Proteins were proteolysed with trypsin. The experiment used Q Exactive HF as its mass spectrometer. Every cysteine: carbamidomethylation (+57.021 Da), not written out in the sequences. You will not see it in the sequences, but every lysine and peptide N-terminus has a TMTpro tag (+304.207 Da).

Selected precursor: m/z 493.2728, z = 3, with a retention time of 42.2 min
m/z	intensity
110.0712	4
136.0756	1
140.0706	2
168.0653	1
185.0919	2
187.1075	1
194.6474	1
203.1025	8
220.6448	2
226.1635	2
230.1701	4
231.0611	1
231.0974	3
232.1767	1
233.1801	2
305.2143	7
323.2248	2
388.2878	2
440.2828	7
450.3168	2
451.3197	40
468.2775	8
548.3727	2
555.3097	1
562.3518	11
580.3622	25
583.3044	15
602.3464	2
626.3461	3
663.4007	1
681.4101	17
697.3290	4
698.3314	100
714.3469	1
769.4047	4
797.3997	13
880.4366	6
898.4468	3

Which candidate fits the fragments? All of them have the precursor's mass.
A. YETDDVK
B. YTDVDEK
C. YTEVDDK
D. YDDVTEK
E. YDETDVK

Option D.

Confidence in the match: firm
Marked peaks:
451.3197  y1
226.1635  y1++
580.3622  y2
681.4101  y3
468.2775  b1
583.3044  b2
698.3314  b3
797.3997  b4
898.4468  b5
562.3518  y2-H2O
663.4007  y3-H2O
880.4366  b5-H2O
440.2828  a1
555.3097  a2
769.4047  a4
203.1025  int TE-CO
231.0611  int DD
231.0974  int TE
136.0756  imm. Y
305.2143  whole tag